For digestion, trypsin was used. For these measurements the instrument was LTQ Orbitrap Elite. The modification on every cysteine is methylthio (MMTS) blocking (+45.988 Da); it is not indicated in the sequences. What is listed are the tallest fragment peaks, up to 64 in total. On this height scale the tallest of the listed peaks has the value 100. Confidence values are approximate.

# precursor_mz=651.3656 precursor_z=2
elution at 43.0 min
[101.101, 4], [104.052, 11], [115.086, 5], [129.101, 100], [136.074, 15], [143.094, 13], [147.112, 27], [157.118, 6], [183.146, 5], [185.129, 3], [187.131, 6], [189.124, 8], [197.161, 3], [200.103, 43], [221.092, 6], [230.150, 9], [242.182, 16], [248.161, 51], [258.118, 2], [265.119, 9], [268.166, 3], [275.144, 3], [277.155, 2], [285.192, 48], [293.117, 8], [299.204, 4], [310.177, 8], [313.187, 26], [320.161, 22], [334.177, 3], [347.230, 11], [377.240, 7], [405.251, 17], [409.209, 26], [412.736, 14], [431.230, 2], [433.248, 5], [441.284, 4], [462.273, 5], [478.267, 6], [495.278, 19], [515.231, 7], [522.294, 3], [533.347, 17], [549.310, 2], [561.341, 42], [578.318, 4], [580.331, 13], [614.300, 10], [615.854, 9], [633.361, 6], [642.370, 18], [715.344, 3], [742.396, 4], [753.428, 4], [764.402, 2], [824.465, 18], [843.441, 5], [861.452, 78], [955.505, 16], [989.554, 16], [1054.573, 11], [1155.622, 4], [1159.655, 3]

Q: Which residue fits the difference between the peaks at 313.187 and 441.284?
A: The gap amounts to 128.097; the matching residue is lysine (K) at residue mass 128.095.

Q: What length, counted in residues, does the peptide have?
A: It contains 13 residues.

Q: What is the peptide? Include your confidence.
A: AAGLKPTNAMVTK
Confidence: 99%

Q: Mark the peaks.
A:
104.05 imm M
115.09 a2
129.10 y1-H2O
147.11 y1
200.10 b3
230.15 y2-H2O
248.16 y2
285.19 a4
313.19 b4
347.23 y3
412.74 b9²⁺
431.23 y8²⁺
441.28 b5
478.27 y4
495.28 y9²⁺
515.23 int PTNAM
549.31 y5
578.32 b12²⁺
580.33 y11²⁺
614.30 int PTNAMV
615.85 y12²⁺
642.37 parent-H2O²⁺
753.43 b8
764.40 y7
824.47 b9
843.44 y8-H2O
861.45 y8
955.51 b10
989.55 y9
1054.57 b11
1155.62 b12
1159.66 y11

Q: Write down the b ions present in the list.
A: b3, b4, b5, b8, b9, b10, b11 and b12.